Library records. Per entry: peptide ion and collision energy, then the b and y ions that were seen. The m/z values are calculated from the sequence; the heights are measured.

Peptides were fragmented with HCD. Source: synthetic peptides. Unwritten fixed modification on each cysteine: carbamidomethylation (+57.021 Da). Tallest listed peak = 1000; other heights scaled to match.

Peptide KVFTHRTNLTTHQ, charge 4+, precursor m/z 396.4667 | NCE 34
147.076:1000 [y1+], 228.171:97 [b2+], 284.135:790 [y2+], 369.860:127 [y9+++], 385.183:495 [y3+]
486.231:532 [y4+], 492.772:385 [b8++], 554.286:261 [y9++], 604.810:198 [y10++], 678.344:205 [y11++]

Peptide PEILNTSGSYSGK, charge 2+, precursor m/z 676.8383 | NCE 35
147.113:135 [y1+], 204.134:138 [y2+], 227.103:1000 [b2+], 291.166:137 [y3+], 340.187:406 [b3+]
453.271:62 [b4+], 454.230:97 [y4+], 541.262:71 [y5+], 567.314:47 [b5+], 598.283:139 [y6+]
685.315:184 [y7+], 786.363:155 [y8+], 900.406:218 [y9+], 1013.490:185 [y10+], 1126.574:98 [y11+]
1255.616:42 [y12+]

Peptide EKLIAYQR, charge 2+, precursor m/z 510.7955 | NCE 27
175.119:56 [y1+], 258.145:152 [b2+], 303.178:57 [y2+], 325.685:4 [y5++], 371.229:354 [b3+]
382.227:8 [y6++], 446.274:175 [y7++], 466.241:263 [y3+], 484.313:91 [b4+], 537.278:958 [y4+]
555.350:16 [b5+], 650.362:833 [y5+], 718.413:5 [b6+], 763.446:1000 [y6+], 846.472:3 [b7+]
891.541:7 [y7+]

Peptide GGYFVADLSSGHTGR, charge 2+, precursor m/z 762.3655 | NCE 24
115.050:2 [b2+], 175.119:33 [y1+], 232.140:124 [y2+], 278.114:506 [b3+], 333.188:174 [y3+]
407.712:12 [y8++], 425.182:589 [b4+], 465.225:19 [y9++], 470.247:86 [y4+], 500.744:125 [y10++]
524.250:385 [b5+], 527.268:189 [y5+], 550.278:307 [y11++], 595.287:186 [b6+], 614.300:299 [y6+]
623.812:382 [y12++], 701.333:628 [y7+], 705.344:102 [y13++], 710.314:122 [b7+], 733.855:20 [y14++]
814.417:331 [y8+], 823.398:110 [b8+], 910.430:44 [b9+], 929.444:508 [y9+], 997.463:10 [b10+]
1000.481:1000 [y10+], 1054.484:6 [b11+], 1099.549:312 [y11+], 1191.543:46 [b12+], 1246.617:55 [y12+]
1292.591:30 [b13+], 1349.612:9 [b14+]

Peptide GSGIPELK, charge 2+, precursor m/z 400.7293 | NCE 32
145.061:122 [b2+], 147.113:107 [y1+], 202.082:35 [b3+], 243.650:49 [y4++], 260.197:485 [y2+]
300.192:2 [y5++], 315.166:13 [b4+], 389.239:60 [y3+], 486.292:1000 [y4+], 599.376:28 [y5+]
656.398:133 [y6+]

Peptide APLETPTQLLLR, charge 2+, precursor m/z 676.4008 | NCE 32
169.097:376 [b2+], 175.119:87 [y1+], 282.181:159 [b3+], 288.203:54 [y2+], 401.287:42 [y3+]
411.224:221 [b4+], 420.769:61 [y7++], 471.293:53 [y8++], 512.271:105 [b5+], 514.371:39 [y4+]
592.356:8 [y10++], 640.882:210 [y11++], 642.430:25 [y5+], 743.477:58 [y6+], 838.430:6 [b8+]
840.530:1000 [y7+], 941.578:517 [y8+], 951.515:7 [b9+], 1064.599:5 [b10+], 1070.620:448 [y9+]
1183.704:285 [y10+], 1280.757:12 [y11+]

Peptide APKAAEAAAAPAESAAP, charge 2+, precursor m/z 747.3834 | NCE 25
116.071:200 [y1+], 169.097:32 [b2+], 187.108:220 [y2+], 368.229:32 [b4+], 568.309:94 [b6+]
575.299:107 [b13++], 618.815:520 [b14++], 639.346:114 [b7+], 642.309:210 [y7+], 654.333:1000 [b15++]
689.852:767 [b16++], 710.383:209 [b8+], 713.346:69 [y8+], 781.420:319 [b9+], 852.457:477 [b10+]
1020.547:27 [b12+], 1149.590:87 [b13+], 1236.622:41 [b14+], 1307.659:142 [b15+], 1378.696:164 [b16+]

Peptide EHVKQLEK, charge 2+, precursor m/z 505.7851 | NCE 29
147.113:603 [y1+], 267.109:1000 [b2+], 366.177:162 [b3+], 441.264:577 [y7++], 645.393:464 [y5+]
744.461:821 [y6+]

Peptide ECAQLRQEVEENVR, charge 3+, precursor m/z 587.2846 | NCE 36
175.119:163 [y1+], 274.187:41 [y2+], 290.081:77 [b2+], 388.230:156 [y3+], 517.273:259 [y4+]
579.797:337 [y9++], 636.339:521 [y10++], 646.315:471 [y5+], 700.368:411 [y11++], 735.887:1000 [y12++]
745.384:240 [y6+], 815.902:185 [y13++], 874.427:101 [y7+], 886.420:15 [b7+], 1002.485:115 [y8+]
1015.463:12 [b8+]

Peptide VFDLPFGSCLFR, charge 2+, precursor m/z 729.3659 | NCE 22
175.119:25 [y1+], 247.144:159 [b2+], 322.187:29 [y2+], 362.171:854 [b3+], 435.271:10 [y3+]
443.716:1 [y7++], 475.255:396 [b4+], 492.242:254 [y8++], 548.784:101 [y9++], 572.308:34 [b5+]
595.302:23 [y4+], 606.298:21 [y10++], 679.832:38 [y11++], 682.334:28 [y5+], 719.376:23 [b6+]
739.356:79 [y6+], 776.398:8 [b7+], 863.430:6 [b8+], 886.424:54 [y7+], 983.477:1000 [y8+]
1023.460:3 [b9+], 1096.561:37 [y9+], 1136.544:7 [b10+], 1211.588:116 [y10+], 1283.613:7 [b11+]
1358.656:4 [y11+]